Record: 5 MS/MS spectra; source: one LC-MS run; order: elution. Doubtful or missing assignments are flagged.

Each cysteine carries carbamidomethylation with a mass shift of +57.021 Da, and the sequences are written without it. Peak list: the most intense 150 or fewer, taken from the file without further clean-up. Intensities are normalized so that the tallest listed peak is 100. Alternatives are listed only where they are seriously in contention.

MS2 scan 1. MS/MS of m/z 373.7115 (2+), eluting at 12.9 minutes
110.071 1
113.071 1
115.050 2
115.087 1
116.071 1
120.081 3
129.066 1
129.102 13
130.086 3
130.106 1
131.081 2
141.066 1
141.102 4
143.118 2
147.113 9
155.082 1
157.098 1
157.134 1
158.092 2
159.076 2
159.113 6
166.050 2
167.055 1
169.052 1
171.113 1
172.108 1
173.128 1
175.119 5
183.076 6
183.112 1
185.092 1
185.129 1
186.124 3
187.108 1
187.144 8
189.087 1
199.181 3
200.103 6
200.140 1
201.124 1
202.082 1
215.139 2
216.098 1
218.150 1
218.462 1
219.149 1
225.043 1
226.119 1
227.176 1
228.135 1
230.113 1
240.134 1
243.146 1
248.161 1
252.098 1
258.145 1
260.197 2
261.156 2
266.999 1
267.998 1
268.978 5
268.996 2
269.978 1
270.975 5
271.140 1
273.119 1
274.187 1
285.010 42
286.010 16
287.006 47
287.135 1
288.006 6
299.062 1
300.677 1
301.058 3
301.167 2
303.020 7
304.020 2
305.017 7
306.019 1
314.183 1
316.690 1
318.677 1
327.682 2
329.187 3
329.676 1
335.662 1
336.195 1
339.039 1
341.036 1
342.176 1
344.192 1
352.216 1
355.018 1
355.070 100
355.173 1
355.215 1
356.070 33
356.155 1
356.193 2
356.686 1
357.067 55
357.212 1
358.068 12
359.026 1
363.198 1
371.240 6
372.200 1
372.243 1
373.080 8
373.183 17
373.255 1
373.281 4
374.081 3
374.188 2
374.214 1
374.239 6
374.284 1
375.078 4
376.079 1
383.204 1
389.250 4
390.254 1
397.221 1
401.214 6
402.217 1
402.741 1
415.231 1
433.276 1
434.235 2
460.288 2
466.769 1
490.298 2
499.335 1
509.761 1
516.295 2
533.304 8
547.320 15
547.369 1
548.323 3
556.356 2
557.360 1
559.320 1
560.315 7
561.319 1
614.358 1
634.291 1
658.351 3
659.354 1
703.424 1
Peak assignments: 147.113 (y1), 218.150 (y2), 460.288 (y3), 547.320 (y4), 200.103 (b3), 287.135 (b4), 129.102 (y1-18), 130.086 (y1-17), 200.140 (y2-18), 201.124 (y2-17), 658.351 (y6-17), 329.187 (y6-18^2), 329.676 (y6-17^2), 115.087 (a2), 172.108 (a3), 130.106 (y1-18+i), 548.323 (y4+i), 659.354 (y6-17+i)
Suggested sequence: AAGSK[+114.0429]AK
Confidence: leaning, 65%

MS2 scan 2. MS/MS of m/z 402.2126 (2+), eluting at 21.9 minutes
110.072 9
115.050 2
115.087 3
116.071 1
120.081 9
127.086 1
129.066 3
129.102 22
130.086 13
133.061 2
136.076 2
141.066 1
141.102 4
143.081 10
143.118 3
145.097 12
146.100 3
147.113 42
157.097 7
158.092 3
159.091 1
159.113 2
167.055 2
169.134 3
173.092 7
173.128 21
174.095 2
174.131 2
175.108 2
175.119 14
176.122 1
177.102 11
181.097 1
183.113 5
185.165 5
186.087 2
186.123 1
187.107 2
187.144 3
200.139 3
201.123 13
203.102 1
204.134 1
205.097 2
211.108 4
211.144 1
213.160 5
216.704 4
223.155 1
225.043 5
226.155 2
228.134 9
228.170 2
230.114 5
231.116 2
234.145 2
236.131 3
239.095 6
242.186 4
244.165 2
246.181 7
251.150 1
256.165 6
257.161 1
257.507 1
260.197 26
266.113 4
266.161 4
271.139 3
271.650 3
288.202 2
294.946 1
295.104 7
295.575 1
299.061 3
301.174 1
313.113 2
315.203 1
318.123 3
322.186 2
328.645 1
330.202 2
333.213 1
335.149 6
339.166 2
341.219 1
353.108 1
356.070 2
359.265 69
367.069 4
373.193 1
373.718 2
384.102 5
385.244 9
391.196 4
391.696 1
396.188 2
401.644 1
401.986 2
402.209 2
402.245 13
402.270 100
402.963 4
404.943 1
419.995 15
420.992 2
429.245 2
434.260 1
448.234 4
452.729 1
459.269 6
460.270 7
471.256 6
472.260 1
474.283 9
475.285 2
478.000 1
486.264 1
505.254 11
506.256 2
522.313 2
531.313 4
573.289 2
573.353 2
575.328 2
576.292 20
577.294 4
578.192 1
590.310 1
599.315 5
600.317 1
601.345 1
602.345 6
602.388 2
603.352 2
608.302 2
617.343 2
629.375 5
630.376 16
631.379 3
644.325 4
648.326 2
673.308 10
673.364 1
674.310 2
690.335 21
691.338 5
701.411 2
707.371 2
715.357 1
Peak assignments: 175.119 (y1), 335.149 (y2), 448.234 (y3), 505.254 (y4), 576.292 (y5), 690.335 (y6), 228.134 (b2), 158.092 (y1-17), 318.123 (y2-17), 673.308 (y6-17), 211.108 (b2-17), 339.166 (b4-17), 200.139 (a2), 176.122 (y1+i), 506.256 (y4+i), 577.294 (y5+i), 674.310 (y6-17+i), 691.338 (y6+i)
Suggested sequence: INAGICR
Confidence: confident, 98%
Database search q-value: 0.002

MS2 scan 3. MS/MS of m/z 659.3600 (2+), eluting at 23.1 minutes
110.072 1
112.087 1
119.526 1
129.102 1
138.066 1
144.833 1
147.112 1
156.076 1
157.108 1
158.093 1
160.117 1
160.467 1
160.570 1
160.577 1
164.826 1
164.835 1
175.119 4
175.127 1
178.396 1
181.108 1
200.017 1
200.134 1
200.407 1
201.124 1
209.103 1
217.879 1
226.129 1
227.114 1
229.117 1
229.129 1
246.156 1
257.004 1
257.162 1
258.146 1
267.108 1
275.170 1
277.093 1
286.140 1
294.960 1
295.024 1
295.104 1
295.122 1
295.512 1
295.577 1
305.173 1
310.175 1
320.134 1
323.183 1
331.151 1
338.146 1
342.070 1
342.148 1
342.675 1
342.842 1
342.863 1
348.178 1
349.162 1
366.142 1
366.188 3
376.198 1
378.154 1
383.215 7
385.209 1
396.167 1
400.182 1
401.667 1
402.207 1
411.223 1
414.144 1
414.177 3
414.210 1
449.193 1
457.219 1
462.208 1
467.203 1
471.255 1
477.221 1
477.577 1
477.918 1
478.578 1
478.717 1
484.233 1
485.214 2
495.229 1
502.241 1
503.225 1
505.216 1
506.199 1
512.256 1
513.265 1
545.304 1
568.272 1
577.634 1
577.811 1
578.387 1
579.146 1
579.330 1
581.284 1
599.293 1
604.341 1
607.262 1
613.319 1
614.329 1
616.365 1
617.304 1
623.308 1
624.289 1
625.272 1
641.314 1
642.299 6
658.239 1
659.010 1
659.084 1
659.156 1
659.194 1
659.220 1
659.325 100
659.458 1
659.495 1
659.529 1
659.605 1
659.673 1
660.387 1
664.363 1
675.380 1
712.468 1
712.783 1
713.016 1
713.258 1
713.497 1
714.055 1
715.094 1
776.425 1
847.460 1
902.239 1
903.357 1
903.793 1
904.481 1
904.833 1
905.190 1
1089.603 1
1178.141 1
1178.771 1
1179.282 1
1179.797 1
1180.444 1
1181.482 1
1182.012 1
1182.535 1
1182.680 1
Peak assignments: 175.119 (y1), 604.341 (y6), 675.380 (y7), 776.425 (y8), 847.460 (y9), 1089.603 (y10), 545.304 (y10^2), 229.117 (b2), 471.255 (b3), 157.108 (y1-18), 158.093 (y1-17), 201.124 (a2), 112.087 (imm R-17)
Suggested sequence: VEK[+114.0429]ATASAALSR
Confidence: leaning, 65%

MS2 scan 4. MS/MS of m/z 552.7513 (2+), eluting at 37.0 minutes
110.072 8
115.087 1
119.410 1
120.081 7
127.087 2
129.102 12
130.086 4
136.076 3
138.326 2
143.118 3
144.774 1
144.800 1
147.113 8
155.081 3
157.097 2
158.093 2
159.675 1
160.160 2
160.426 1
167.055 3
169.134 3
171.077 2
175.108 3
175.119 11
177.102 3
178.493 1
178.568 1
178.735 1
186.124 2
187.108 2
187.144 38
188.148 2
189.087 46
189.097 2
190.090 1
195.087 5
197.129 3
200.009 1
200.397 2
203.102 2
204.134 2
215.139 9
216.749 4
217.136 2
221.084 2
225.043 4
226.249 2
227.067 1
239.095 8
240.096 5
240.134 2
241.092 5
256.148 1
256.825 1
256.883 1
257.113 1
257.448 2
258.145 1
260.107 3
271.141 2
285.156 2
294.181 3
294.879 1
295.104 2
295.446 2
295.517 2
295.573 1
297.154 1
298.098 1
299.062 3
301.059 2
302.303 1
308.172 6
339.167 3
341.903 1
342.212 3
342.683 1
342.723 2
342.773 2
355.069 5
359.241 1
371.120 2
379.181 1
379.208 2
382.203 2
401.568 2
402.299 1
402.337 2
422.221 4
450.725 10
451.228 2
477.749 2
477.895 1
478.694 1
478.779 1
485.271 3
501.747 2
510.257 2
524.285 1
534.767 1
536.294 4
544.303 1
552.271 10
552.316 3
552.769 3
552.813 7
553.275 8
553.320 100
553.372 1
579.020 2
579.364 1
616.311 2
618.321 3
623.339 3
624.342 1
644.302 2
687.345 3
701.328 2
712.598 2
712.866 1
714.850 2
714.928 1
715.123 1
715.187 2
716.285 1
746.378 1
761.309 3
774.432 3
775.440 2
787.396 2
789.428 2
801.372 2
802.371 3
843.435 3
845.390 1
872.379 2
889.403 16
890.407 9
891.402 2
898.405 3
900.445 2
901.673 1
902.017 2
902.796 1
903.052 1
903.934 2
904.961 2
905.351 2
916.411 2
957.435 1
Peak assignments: none
Suggested sequence: no confident match

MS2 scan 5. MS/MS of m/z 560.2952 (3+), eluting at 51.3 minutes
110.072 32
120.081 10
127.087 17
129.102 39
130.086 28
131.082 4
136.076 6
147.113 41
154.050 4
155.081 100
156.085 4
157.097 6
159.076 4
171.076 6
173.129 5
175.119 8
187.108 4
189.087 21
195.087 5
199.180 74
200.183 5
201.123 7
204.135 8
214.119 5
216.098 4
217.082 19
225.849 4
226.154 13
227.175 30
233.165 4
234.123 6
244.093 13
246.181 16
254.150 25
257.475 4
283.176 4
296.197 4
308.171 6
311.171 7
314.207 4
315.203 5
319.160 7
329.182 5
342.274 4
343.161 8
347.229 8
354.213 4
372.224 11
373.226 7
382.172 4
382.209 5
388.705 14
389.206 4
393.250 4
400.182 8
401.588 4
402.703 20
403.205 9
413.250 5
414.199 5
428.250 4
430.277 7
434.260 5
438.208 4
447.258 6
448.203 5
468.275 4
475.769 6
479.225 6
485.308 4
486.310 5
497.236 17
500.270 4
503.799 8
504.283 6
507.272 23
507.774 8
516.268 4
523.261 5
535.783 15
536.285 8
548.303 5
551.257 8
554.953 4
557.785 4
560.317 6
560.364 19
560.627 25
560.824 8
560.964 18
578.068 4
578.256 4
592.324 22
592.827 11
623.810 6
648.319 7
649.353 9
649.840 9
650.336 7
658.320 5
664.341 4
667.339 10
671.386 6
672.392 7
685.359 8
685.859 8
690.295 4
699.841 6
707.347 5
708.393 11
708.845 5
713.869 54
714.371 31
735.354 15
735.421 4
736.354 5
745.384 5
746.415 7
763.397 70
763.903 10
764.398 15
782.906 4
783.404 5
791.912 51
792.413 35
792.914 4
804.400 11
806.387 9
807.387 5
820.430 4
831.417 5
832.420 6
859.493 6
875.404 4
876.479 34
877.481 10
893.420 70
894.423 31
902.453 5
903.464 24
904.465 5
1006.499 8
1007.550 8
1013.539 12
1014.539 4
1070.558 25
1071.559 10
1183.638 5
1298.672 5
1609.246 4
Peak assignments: none
Suggested sequence: unknown

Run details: Species: Phaffia rhodozyma. Sample details: strain: CBS 6938; genotype: wild type; material: cells; time: 12 h culture; extract: K-ε-GG ubiquitin remnant peptide enrichment. The protease here was trypsin. Run on Q Exactive HF-X, fragmented with HCD.